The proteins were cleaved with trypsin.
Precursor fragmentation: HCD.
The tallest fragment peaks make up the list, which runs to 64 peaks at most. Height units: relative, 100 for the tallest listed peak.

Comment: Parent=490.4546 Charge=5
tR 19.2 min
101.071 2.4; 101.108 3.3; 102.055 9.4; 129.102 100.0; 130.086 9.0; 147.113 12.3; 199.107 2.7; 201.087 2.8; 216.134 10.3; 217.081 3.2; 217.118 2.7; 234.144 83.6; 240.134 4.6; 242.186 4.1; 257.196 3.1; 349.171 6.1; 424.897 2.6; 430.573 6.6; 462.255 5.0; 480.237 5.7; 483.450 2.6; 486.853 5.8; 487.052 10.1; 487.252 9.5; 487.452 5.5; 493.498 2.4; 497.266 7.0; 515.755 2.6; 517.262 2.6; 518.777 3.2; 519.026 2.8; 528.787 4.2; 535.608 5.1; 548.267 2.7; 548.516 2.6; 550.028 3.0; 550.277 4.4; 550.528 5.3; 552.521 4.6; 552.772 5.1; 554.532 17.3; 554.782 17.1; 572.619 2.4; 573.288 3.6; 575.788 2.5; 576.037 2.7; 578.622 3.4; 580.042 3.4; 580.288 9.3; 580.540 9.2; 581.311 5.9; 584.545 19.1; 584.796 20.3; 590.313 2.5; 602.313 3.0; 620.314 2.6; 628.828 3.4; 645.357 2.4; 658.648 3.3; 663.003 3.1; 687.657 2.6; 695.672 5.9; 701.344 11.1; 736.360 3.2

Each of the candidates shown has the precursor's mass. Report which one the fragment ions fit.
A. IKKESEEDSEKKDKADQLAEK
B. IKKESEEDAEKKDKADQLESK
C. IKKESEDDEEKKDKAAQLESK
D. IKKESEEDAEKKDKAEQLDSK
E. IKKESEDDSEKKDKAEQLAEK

Candidate D. A count of matched b and y ions gives 7 for A, 14 for B, 6 for C, 18 for D and 4 for E.

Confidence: 99%
Peak assignments: 147.113: y1+; 234.144: y2+; 349.171: y3+; 462.255: y4+; 590.313: y5+; 517.262: y9++; 581.311: y10++; 645.357: y11++; 430.573: y11+++; 497.266: y13+++; 535.608: y14+++; 578.622: y15+++; 736.360: y19+++; 242.186: b2+; 480.237: b8++; 515.755: b9++; 620.314: b16+++; 663.003: b17+++; 129.102: y1-H2O+; 130.086: y1-NH3+; 216.134: y2-H2O+; 217.118: y2-NH3+; 573.288: y5-NH3+; 701.344: y6-H2O+; 486.853: p-H2O^5; 487.052: p-NH3^5; 201.087: internal-AE; 217.081: internal-ES; 257.196: internal-KK; 101.071: imm Q; 101.108: imm K; 102.055: imm E; 487.252: p-NH3^5 M+1; 487.452: p-NH3^5 M+2